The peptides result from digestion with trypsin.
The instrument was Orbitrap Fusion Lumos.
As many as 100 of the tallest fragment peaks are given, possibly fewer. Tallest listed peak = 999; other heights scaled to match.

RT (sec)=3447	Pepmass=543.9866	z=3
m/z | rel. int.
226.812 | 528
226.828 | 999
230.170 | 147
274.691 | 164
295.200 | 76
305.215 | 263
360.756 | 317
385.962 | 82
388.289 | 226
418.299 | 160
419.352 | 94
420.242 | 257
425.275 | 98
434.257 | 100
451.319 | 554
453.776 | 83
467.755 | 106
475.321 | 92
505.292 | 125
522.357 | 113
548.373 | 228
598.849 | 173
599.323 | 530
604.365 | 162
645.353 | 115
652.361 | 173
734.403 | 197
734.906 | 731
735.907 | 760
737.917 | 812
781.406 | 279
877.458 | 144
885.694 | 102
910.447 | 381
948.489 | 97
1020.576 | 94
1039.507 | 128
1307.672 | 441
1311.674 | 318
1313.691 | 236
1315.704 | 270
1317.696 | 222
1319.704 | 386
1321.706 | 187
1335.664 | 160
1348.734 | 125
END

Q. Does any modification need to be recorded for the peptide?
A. Yes. Mods: a TMTpro tag on the N-terminus and a TMTpro tag on K8.

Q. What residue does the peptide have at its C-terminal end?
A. Lysine, written K.

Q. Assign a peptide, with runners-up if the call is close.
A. [TMTpro]-EAFEELRK[TMTpro]
Confidence: 0.99

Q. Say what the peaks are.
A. 305.215 = intact tag, 360.756 = y3²⁺, 425.275 = y4²⁺, 434.257 = b1, 451.319 = y1, 505.292 = b2, 598.849 = y7²⁺, 652.361 = b3, 781.406 = b4, 910.447 = b5

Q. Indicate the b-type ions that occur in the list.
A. b1, b2, b3, b4 and b5.